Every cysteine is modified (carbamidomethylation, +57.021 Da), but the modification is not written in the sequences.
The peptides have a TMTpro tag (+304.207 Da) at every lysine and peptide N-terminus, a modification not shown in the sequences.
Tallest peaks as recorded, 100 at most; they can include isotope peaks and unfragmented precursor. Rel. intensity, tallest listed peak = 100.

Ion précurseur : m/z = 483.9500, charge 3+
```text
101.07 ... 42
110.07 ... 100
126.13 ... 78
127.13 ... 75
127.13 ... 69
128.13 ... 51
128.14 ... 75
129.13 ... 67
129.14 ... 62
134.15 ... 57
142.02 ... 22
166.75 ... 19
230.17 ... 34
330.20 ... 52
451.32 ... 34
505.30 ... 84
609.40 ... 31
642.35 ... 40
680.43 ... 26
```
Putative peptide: AEHQAASK, probability 0.99
Mods: only the fixed ones
Formula: C50[13C]14H106N14[15N]4O19
Theoretical neutral mass: 1448.8233 Da
Precursor error: +3.4 ppm
Share of listed intensity explained: 88%
Bonds covered: 5 of 7
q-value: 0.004
Species: Mus musculus
Order taken from the database: A1-E2, A6-S7
Annotated peaks: y1 = 451.32, y3 = 609.40, y4 = 680.43, b2 = 505.30, b3 = 642.35, imm. Q = 101.07, imm. H = 110.07, reporter ion = 126.13, reporter ion = 127.13, reporter ion = 127.13, reporter ion = 128.13, reporter ion = 128.14, reporter ion = 129.13, reporter ion = 129.14, reporter ion = 134.15

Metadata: The specimen is from Mus musculus. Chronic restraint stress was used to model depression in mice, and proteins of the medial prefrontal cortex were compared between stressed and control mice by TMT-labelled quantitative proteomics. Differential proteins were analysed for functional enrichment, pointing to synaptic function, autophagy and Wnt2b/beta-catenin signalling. Sample conditions: material: medial prefrontal cortex. Proteolysis was carried out with trypsin. Acquisition instrument: Orbitrap Fusion Lumos.